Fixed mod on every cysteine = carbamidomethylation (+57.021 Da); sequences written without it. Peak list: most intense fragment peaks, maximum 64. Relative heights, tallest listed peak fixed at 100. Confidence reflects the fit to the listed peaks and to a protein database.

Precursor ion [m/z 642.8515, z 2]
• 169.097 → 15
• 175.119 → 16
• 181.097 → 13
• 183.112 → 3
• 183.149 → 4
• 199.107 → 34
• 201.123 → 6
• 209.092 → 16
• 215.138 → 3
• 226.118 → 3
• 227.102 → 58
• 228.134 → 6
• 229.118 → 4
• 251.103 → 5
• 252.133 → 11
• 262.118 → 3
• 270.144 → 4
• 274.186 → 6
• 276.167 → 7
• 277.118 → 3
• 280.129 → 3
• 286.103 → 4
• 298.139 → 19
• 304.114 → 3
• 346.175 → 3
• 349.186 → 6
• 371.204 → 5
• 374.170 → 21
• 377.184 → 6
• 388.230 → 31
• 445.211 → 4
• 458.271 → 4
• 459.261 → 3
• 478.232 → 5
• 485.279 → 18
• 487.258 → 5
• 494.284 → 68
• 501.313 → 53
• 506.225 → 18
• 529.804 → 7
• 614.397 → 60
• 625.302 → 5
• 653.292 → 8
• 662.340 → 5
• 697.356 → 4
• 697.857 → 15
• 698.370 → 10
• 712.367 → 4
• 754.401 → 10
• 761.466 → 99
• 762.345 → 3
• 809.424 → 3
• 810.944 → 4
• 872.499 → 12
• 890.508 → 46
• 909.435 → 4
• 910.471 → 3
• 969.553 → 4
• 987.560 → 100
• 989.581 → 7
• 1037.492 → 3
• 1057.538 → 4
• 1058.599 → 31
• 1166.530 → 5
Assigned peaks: 175.119: y1 | 274.186: y2 | 388.230: y3 | 501.313: y4 | 614.397: y5 | 761.466: y6 | 890.508: y7 | 987.560: y8 | 494.284: y8++ | 1058.599: y9 | 529.804: y9++ | 227.102: b2 | 298.139: b3 | 371.204: y3-NH3 | 872.499: y7-H2O | 969.553: y8-H2O | 485.279: y8-H2O++ | 209.092: b2-H2O | 280.129: b3-H2O | 377.184: b4-H2O | 506.225: b5-H2O | 653.292: b6-H2O | 199.107: a2 | 270.144: a3 | 169.097: internal PA | 228.134: internal IN | 277.118: internal EF | 374.170: internal PEF | 487.258: internal PEFL
Best match: EPAPEFLINVR, 99%
Modifications: none; Molecular formula: C59H93N15O17; Precursor mass error: +0.8 ppm; Explained intensity: 81%; Bonds covered: 9 of 10; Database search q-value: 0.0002; Taxon: Aquifex aeolicus; Measured neutral mass: 1283.688 Da; Order taken from the database: E1-P2

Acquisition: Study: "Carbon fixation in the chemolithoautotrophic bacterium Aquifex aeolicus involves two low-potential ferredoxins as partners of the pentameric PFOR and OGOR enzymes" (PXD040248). The sample is from Aquifex aeolicus. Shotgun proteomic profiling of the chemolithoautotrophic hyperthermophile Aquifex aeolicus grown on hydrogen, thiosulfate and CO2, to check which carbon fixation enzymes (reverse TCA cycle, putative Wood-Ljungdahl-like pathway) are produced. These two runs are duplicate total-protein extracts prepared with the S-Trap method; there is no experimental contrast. Sample conditions: strain: VF5; material: cells; medium: SME mineral medium with thiosulfate under H2/CO2; time: late exponential phase; extract: total protein extract (5% SDS), S-Trap digestion. Digestion: trypsin. Spectra were recorded on Q Exactive using HCD fragmentation.